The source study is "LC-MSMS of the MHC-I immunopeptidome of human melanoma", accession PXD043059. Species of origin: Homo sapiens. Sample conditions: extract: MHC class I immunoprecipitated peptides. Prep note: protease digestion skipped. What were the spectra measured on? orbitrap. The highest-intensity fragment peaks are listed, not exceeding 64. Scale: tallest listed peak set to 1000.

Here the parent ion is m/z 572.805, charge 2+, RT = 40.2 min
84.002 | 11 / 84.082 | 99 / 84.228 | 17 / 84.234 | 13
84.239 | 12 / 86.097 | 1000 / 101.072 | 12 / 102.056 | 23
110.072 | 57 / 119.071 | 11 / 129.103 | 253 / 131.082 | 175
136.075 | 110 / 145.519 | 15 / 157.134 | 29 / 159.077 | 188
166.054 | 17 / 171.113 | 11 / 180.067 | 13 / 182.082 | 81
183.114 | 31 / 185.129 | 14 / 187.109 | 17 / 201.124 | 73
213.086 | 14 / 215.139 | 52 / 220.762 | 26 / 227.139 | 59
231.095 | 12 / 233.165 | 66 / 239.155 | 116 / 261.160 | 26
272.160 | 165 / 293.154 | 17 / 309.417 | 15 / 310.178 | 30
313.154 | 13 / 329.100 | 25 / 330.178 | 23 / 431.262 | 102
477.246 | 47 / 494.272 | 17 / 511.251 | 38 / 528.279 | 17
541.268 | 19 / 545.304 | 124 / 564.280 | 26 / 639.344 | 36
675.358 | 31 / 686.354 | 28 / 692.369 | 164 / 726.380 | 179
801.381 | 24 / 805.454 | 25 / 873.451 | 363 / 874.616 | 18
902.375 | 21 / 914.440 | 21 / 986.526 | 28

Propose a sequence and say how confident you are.
- SAIFSKNSKY	99%

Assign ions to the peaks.
- Imm-K-NH3, 84.082
- Imm-L/I, 86.097
- a2+, 131.082
- Imm-Y, 136.075
- internal-AI-CO, 157.134
- b2+, 159.077
- y1+, 182.082
- internal-AI, 185.129
- internal-IF-CO, 233.165
- internal-IF, 261.160
- b3+, 272.160
- y2-NH3+, 293.154
- y2+, 310.178
- internal-SKN, 330.178
- internal-FSKN, 477.246
- y4+, 511.251
- precursor-NH3++, 564.280
- y5+, 639.344
- y6+, 726.380
- y7+, 873.451
- y8+, 986.526